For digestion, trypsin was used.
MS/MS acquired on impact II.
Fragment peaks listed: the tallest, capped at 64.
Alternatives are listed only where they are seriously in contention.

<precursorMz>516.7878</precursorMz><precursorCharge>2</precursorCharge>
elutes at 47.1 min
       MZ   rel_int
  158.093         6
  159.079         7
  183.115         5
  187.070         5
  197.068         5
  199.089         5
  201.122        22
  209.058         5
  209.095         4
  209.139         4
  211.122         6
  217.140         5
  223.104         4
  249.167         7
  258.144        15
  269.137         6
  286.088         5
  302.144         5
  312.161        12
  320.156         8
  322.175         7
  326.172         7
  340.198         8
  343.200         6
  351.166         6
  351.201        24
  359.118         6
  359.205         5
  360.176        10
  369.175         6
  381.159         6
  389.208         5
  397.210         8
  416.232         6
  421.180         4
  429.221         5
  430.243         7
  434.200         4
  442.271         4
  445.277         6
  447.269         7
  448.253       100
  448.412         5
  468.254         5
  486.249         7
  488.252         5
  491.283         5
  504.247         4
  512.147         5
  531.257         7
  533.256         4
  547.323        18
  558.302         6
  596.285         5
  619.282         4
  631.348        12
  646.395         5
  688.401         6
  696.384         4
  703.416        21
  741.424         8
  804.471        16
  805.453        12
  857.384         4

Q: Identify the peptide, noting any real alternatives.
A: EVTGVVPFGK (prob. 0.99)

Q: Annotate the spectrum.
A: 448.253: y4; 351.201: y3; 201.122: a2; 703.416: y7; 547.323: y5; 804.471: y8; 258.144: internal VTG; 312.161: b3-H2O; 430.243: y4-H2O; 486.249: b5; 369.175: b4-H2O; 468.254: b5-H2O; 646.395: y6

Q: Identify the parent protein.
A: Sterol 26-hydroxylase, mitochondrial (Cyp27a1, P17178), residues 366 to 375 (other genes whose proteins hold it: 1).

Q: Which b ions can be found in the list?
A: b5.

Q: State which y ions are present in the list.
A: y3, y4, y5, y6, y7 and y8.

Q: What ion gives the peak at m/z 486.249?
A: m/z 486.249 represents b5, namely the first 5 residues (EVTGV), charge 1+.